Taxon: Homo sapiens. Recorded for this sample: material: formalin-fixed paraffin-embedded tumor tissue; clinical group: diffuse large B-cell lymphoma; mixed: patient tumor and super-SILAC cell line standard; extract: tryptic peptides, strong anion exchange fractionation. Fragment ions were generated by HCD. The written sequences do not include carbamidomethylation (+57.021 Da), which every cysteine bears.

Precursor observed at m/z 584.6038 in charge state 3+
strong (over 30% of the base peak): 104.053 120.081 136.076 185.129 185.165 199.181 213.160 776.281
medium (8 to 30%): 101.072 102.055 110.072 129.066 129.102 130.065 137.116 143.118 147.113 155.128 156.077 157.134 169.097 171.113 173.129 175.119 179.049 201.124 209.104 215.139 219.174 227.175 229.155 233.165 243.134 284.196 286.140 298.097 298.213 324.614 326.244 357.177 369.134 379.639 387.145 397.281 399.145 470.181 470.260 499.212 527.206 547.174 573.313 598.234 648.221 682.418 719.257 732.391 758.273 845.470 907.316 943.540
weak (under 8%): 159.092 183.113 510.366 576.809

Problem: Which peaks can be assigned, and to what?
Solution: internal-GA-CO at 101.072, Imm-M at 104.053, Imm-H at 110.072, internal-GA at 129.066, Imm-Y at 136.076, internal-LG-CO at 143.118, internal-LA-CO at 157.134, internal-LG at 171.113, y1 at 179.049, internal-LA at 185.129, a2 at 185.165, internal-IL-CO at 199.181, internal-HA at 209.104, b2 at 213.160, internal-IL at 227.175, internal-LGD at 286.140, internal-CH at 298.097, internal-ILA at 298.213, y5 2+ at 324.614, b3 at 326.244, internal-ALGD at 357.177, y3-H2O at 369.134, y7-H2O 2+ at 379.639, y3 at 387.145, b4 at 397.281, internal-TCH at 399.145, internal-ATCH at 470.181, b5 at 510.366, y4 at 547.174, y5 at 648.221, b7 at 682.418, y6 at 719.257, y7-H2O at 758.273, y7 at 776.281, b8 at 845.470, y8 at 907.316

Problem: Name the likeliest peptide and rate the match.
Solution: VILALGDYMGATCHAC
Chance of being right: 99%
Lower-ranked matches: none

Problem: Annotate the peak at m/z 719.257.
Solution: m/z 719.257 corresponds to y6, i.e. the last 6 residues (ATCHAC), charge 1+.

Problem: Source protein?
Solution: Eukaryotic initiation factor 4A-II (EIF4A2, Q14240), residues 120 to 135.

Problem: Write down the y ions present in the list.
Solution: y1, y3, y4, y5, y6, y7 and y8.

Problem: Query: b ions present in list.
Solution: b2, b3, b4, b5, b7 and b8.